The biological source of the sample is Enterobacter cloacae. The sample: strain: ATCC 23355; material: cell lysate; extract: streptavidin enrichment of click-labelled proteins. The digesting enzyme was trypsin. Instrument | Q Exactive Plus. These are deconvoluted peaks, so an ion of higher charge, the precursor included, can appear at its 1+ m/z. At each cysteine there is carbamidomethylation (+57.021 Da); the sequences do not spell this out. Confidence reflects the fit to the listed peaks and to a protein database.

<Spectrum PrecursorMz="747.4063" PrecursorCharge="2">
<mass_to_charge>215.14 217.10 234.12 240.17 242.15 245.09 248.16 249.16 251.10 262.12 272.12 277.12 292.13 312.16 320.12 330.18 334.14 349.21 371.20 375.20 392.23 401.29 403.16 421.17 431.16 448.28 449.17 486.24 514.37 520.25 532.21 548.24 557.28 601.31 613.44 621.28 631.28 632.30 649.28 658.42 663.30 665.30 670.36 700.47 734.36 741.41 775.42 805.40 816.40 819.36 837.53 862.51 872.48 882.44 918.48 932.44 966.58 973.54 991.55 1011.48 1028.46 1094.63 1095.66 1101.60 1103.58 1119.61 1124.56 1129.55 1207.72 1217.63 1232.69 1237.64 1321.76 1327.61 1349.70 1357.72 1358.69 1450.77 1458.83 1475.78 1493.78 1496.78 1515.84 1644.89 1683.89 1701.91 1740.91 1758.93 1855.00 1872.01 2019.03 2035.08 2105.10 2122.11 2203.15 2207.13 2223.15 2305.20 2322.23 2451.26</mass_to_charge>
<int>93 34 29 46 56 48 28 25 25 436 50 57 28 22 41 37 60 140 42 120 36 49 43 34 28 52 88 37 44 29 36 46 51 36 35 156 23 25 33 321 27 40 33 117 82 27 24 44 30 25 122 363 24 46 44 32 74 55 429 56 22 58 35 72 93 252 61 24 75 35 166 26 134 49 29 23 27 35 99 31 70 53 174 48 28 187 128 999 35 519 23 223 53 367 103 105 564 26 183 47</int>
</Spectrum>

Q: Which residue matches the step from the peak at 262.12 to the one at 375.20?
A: The gap amounts to 113.08; the matching residue is leucine or isoleucine (L/I) at residue mass 113.08.

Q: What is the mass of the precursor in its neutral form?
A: The neutral mass is 1492.798 Da, from (m/z − 1.00728) × 2.

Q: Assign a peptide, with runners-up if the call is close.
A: FNLQEGFPLVTTK
Probability correct: 99%

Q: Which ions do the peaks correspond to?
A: y2 +TK = 248.16; y3 +T = 349.21; y4 +V = 448.28; y6 +PL = 658.42; y8 +GF = 862.51; y9 +E = 991.55; y10 +Q = 1119.61; y11 +L = 1232.69; b2 +FN = 262.12; b3 +L = 375.20; y9-18 = 973.54; y10-18 = 1101.60; b2-17 = 245.09; b4-17 = 486.24; b7-17 = 819.36; a2 = 234.12; EGF internal = 334.14